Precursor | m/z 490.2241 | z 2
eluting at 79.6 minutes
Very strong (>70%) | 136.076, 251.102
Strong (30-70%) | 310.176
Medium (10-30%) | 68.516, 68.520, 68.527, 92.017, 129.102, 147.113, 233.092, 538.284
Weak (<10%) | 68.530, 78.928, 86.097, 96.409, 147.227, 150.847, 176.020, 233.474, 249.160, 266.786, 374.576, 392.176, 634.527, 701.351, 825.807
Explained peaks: 147.113 [y1+]; 310.176 [y2+]; 538.284 [y4+]; 701.351 [y5+]; 129.102 [y1-H2O+]; 251.102 [a2+]; 86.097 [Imm-L/I]; 136.076 [Imm-Y]
Peptide: DYYIDYK [95%]
PTMs: none
Elemental formula: C47H62N8O15
Calculated mass: 978.4335 Da
Mass error: +0.2 ppm
Matched intensity: 62%
Cleavages seen: 4 of 6
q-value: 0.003
Source protein: SPX domain-containing protein (CHLRE_09g402775v5, A0A2K3DF66)
Observed mass: 978.434 Da

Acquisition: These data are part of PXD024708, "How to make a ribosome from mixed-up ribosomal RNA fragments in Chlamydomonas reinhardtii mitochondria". The sample was taken from Chlamydomonas reinhardtii. Peptides were generated by digestion with trypsin. Recorded on Q Exactive.